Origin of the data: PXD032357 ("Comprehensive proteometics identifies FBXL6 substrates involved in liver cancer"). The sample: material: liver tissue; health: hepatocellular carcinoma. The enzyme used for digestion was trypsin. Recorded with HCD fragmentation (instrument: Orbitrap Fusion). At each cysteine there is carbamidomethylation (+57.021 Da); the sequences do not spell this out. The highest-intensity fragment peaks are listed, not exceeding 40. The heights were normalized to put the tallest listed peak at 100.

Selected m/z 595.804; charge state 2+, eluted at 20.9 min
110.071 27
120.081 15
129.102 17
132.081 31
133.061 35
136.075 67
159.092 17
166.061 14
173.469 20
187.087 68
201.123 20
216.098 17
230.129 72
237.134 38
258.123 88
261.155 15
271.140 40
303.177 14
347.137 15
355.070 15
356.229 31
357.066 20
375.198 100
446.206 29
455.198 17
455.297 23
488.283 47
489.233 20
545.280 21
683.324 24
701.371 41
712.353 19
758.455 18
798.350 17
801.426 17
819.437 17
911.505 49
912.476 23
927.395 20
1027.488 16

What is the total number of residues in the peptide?
9 residues.

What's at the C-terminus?
N (asparagine).

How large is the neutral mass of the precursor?
1189.593 Da, where the mass equals 2 times (m/z − 1.00728).

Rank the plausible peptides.
AWNTMVLK[+114.0429]N
Chance of being right: 0.99

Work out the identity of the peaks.
133.061 -> y1, 375.198 -> y2, 488.283 -> y3, 819.437 -> y6, 258.123 -> b2, 701.371 -> y5-NH3, 801.426 -> y6-H2O, 455.198 -> b4-H2O, 230.129 -> a2, 347.137 -> NTM internal, 446.206 -> NTMV internal, 455.297 -> VLK[+114.0429] internal, 159.092 -> Imm-W